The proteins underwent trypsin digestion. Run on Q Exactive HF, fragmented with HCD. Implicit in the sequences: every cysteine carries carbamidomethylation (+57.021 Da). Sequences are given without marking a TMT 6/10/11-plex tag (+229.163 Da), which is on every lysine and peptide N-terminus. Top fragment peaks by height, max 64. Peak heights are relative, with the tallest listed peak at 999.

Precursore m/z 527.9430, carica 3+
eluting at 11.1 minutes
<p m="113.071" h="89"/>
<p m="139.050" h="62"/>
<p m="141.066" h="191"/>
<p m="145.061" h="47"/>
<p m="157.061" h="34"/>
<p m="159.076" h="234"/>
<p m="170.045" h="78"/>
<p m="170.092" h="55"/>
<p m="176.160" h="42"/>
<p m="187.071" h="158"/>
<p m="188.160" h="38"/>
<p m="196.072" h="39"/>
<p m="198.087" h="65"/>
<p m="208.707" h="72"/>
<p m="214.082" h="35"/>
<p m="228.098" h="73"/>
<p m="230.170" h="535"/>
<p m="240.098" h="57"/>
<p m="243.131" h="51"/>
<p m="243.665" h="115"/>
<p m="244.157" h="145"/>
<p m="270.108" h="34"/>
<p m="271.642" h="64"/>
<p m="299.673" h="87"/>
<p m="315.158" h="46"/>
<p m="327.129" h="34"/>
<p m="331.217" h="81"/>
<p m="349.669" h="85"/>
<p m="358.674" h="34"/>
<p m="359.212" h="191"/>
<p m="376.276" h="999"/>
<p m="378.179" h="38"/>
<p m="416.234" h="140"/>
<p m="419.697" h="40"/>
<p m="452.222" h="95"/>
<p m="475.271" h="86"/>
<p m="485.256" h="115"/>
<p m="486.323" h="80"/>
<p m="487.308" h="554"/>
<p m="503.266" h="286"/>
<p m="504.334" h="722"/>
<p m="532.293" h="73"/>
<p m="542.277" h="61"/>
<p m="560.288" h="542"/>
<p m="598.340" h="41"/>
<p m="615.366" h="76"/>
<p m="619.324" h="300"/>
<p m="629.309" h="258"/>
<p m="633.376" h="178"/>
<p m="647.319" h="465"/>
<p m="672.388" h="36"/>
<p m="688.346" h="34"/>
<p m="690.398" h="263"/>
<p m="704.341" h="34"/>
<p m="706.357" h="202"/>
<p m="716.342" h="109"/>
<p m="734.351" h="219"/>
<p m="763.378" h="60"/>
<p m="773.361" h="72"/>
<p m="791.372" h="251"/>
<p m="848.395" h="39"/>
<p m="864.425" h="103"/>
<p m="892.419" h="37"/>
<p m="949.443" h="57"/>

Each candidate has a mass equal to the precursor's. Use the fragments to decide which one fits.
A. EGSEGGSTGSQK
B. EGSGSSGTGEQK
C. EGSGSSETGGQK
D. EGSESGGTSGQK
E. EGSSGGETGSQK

Selected: B, EGSGSSGTGEQK. Count the b and y ions that match: 5 for A, 13 for B, 8 for C, 5 for D and 7 for E.

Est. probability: 99%
Assigned peaks:
  376.276 y1
  504.334 y2
  487.308 y2-NH3
  560.288 b4
  230.170 whole tag
  647.319 b5
  619.324 a5
  503.266 b3
  690.398 y4
  629.309 b5-H2O
  791.372 b7
  159.076 int(GT)
  734.351 b6
  706.357 a6
  141.066 int(GT-H2O)
  359.212 b1
  633.376 y3
  187.071 int(GE)
  244.157 y2-NH3++
  416.234 b2
  485.256 b3-H2O
  716.342 b6-H2O
  864.425 a8
  475.271 a3
  331.217 a1
  486.323 y2-H2O
  615.366 y3-H2O
  532.293 a4
  773.361 b7-H2O
  542.277 b4-H2O
  763.378 a7
  949.443 b9
  145.061 int(GS)
  892.419 b8
  672.388 y4-H2O